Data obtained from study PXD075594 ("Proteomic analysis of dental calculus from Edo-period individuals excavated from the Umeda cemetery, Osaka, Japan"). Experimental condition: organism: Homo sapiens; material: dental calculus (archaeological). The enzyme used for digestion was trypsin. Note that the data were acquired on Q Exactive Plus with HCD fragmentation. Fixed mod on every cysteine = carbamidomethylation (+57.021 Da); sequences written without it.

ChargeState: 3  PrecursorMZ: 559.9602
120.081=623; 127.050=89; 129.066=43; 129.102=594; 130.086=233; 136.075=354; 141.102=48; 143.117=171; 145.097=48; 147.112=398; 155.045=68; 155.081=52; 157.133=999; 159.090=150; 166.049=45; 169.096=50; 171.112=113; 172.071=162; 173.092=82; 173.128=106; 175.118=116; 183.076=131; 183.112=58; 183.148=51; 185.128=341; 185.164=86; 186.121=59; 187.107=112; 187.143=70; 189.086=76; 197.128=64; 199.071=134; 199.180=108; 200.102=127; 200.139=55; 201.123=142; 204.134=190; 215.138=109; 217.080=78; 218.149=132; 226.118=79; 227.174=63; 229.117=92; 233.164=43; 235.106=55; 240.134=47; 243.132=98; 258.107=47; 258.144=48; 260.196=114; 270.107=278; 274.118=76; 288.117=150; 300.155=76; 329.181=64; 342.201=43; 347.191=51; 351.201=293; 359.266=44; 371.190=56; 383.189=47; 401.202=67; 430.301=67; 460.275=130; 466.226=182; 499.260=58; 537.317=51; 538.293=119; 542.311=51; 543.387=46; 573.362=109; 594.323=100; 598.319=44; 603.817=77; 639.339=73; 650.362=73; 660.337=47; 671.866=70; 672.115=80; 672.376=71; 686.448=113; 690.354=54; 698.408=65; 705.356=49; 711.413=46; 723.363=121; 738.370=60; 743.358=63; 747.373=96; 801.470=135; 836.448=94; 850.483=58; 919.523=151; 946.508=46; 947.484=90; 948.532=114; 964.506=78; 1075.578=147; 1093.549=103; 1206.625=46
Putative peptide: ALDTALEQIEKDFGK
Posterior probability: 0.99
Calculated mass: 1676.8621 Da
Cleavages seen: 13 of 14
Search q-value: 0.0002
Residues whose order the peaks leave open: A1-L2
Identified fragments: y(1)+ (147.112), y(2)+ (204.134), y(3)+ (351.201), y(4)+ (466.226), y(5)+ (594.323), y(6)+ (723.363), y(7)+ (836.448), y(8)+ (964.506), y(9)+ (1093.549), y(10)+ (1206.625), y(10)++ (603.817), y(11)++ (639.339), y(13)++ (747.373), b(2)+ (185.128), b(3)+ (300.155), b(4)+ (401.202), y(1)-H2O+ (129.102), y(1)-NH3+ (130.086), y(2)-H2O+ (186.121), y(2)-NH3+ (187.107), y(6)-H2O+ (705.356), y(8)-NH3+ (947.484), y(13)-H2O++ (738.370), b(4)-H2O+ (383.189), a(2)+ (157.133), int DTA-H2O (270.107), int DTA (288.117), int LEQ (371.190), F immonium (120.081)